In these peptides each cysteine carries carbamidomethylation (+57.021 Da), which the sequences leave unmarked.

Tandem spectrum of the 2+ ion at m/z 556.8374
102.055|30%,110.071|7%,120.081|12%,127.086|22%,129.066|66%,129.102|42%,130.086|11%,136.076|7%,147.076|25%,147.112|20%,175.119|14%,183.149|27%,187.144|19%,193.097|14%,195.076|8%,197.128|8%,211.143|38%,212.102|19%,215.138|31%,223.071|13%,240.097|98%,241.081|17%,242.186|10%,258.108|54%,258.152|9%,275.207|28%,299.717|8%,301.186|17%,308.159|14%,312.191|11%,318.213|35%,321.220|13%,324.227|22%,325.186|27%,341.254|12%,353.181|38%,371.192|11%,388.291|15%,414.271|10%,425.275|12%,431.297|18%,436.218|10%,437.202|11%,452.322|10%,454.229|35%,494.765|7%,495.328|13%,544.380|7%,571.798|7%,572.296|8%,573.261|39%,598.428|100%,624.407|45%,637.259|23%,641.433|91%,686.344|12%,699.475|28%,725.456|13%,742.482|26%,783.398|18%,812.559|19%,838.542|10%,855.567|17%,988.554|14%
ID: EQLTPLIK(carb)K [90%]
Chemical formula: C50H89N13O15; Matched intensity: 57%; Source protein: Apolipoprotein A-II (APOA2, P02652); Position in protein: 70-78; Organism: Homo sapiens; Neutral mass: 1111.660 Da; Order taken from the database: E1-Q2
Annotation: 102.055: a1, 129.102: y1-H2O, 130.086: y1-NH3, 147.112: y1, 183.149: int(PL-CO), 187.144: int(LT-CO), 197.128: int(LT-H2O), 211.143: int(PL), 215.138: int(LT), 240.097: b2-H2O, 241.081: b2-NH3, 258.108: b2, 301.186: y2-NH3, 312.191: int(LTP), 318.213: y2, 321.220: y5++, 324.227: int(PLI), 353.181: b3-H2O, 371.192: b3, 414.271: y3-NH3, 425.275: int(LTPL), 431.297: y3, 454.229: b4-H2O, 495.328: int(PLIK(carb)), 544.380: y4, 624.407: y5-NH3, 641.433: y5, 725.456: y6-NH3, 742.482: y6, 838.542: y7-NH3, 855.567: y7

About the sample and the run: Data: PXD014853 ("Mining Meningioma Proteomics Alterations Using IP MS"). Sample origin: Homo sapiens. Sample details: material: brain tumor tissue lysate; treatment: immunoprecipitation with anti-ANXA2 antibody; extract: ANXA2 immunoprecipitate, SDS-PAGE separated. The digest was prepared with trypsin. Instrument: Q Exactive; fragmentation: HCD.